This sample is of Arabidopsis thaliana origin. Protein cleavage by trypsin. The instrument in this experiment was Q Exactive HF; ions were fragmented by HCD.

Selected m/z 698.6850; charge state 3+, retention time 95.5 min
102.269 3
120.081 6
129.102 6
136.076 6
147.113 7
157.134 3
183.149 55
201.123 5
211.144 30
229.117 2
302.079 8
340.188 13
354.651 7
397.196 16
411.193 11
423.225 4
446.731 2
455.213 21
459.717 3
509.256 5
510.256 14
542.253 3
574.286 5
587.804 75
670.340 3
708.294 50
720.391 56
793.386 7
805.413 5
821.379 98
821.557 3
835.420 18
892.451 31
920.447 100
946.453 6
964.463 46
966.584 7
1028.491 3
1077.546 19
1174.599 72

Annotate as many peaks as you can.
* 147.11 = y1 +K
* 423.23 = y3 +FE
* 510.26 = y4 +S
* 720.39 = y6 +PL
* 835.42 = y7 +D
* 964.46 = y8 +E
* 1077.55 = y9 +I
* 1174.60 = y10 +P
* 587.80 = y10²⁺
* 708.29 = b6
* 354.65 = b6²⁺
* 821.38 = b7 +I
* 411.19 = b7²⁺
* 920.45 = b8 +V
* 509.26 = b9²⁺ +P
* 129.10 = y1-H2O
* 946.45 = y8-H2O
* 793.39 = a7
* 892.45 = a8
* 183.15 = int PI-CO
* 201.12 = int LS
* 211.14 = int PI
* 340.19 = int PIE
* 455.21 = int PIED
* 574.29 = int PLSFE
* 120.08 = F immonium
* 136.08 = Y immonium

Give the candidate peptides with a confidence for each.
DSGRYEIVPIEDPLSFEK
Confidence: near certain

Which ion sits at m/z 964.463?
The signal at m/z 964.463 corresponds to y8, namely the last 8 residues (EDPLSFEK), charge 1+.

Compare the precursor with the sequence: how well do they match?
The error is +0.7 ppm, given a calculated m/z of 698.6845.

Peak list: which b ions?
b6, b7, b8 and b9.

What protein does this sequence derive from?
Inorganic pyrophosphatase TTM1 (TTM1, Q9C9B9), residues 29 to 46 (shared; other genes: 1).